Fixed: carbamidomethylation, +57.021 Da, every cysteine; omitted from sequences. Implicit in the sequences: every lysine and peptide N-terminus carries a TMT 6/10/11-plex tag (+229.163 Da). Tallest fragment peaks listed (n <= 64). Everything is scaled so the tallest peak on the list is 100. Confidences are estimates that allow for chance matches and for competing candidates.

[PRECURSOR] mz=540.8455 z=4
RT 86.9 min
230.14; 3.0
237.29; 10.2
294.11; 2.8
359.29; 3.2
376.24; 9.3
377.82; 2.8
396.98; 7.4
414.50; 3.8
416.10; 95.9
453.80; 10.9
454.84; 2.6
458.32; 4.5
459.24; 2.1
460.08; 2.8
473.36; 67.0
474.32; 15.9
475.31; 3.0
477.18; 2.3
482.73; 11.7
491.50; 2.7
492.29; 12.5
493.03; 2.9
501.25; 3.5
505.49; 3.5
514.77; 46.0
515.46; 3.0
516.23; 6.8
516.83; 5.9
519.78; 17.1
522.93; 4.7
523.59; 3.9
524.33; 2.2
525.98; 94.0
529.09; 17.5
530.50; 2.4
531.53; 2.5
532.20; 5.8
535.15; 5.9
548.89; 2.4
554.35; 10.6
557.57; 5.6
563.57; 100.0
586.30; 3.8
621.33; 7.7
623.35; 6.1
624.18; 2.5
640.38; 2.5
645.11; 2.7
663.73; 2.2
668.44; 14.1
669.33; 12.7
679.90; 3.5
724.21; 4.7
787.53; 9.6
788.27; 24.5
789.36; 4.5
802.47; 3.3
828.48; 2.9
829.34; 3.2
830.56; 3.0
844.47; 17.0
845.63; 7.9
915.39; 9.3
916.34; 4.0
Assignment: KKWDLSELPK [almost certain]
Explained intensity: 51%
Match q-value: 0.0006
Protein match: Probable ATP-dependent RNA helicase DDX17 (DDX17, Q92841)
Location: 120-129
Species: Homo sapiens
Precursor neutral mass: 2159.353 Da
Stretches of unproven order: K2-D4
Fragment assignments:
- y2++, 237.29
- y1+, 376.24
- b5+++, 453.80
- y6++, 458.32
- y2+, 473.36
- y2+ 13C, 474.32
- b6+++, 482.73
- b7+++, 525.98
- b8+++, 563.57
- y3+, 586.30
- y9++, 787.53
- b7++, 788.27
- y5+, 802.47
- b8++, 844.47
- y6+, 915.39
- y6+ 13C, 916.34

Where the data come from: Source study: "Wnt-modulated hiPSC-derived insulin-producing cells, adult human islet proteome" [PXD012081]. The sample was prepared from Homo sapiens. Recorded for this sample: run type: fraction series; material: hiPSC-derived pancreatic endocrine cells and adult pancreatic islets (mixed in TMT pool); extract: basic pH reversed-phase peptide fraction. Digestion enzyme: trypsin. Recorded with CID fragmentation (instrument: Orbitrap Fusion). Low-resolution MS/MS; allow 0.5 m/z on fragment masses.